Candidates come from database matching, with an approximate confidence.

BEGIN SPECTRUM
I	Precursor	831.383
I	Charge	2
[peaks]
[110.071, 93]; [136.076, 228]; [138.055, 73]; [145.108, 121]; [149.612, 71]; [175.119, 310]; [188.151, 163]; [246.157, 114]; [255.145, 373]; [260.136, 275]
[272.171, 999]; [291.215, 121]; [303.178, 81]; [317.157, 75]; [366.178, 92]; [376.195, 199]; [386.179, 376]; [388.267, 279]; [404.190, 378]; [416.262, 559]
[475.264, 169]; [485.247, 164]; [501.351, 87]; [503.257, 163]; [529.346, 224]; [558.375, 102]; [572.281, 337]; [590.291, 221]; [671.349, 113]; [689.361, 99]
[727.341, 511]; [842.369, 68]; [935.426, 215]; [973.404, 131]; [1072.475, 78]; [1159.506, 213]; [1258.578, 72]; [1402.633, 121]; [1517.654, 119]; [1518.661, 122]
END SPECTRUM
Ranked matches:
1. (itraq4)-DGSVSVMDYYEPR [99%]
Formula: C69[13C]3H108N17[15N]O25S
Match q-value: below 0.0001
Protein match: CD109 antigen (Cd109, Q8R422)
Residues: 1376-1388
Neutral mass: 1660.751 Da
Order not fixed by the main ion series: Y9-E11
Ion assignments:
* 272.171 = y2
* 727.341 = y5
* 404.190 = b3
* 386.179 = b3-H2O
* 255.145 = y2-NH3
* 572.281 = b5-H2O
* 175.119 = y1
* 260.136 = b1
* 136.076 = imm. Y
* 590.291 = b5
* 935.426 = b8
* 1159.506 = y9
* 376.195 = a3
* 475.264 = a4
* 485.247 = b4-H2O
* 503.257 = b4
* 973.404 = y7
* 145.108 = whole tag
* 1402.633 = y12
* 671.349 = b6-H2O
* 689.361 = b6
* 1072.475 = y8
* 317.157 = b2
* 1258.578 = y10
* 842.369 = y6

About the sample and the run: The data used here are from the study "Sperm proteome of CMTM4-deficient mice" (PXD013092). Source organism: Mus musculus. Pooled sperm proteins reduced with DTT, alkylated with iodoacetamide, trypsin digested overnight, iTRAQ labelled; analysed on a Q Exactive. Protease used: trypsin. Instrument of acquisition: Q Exactive.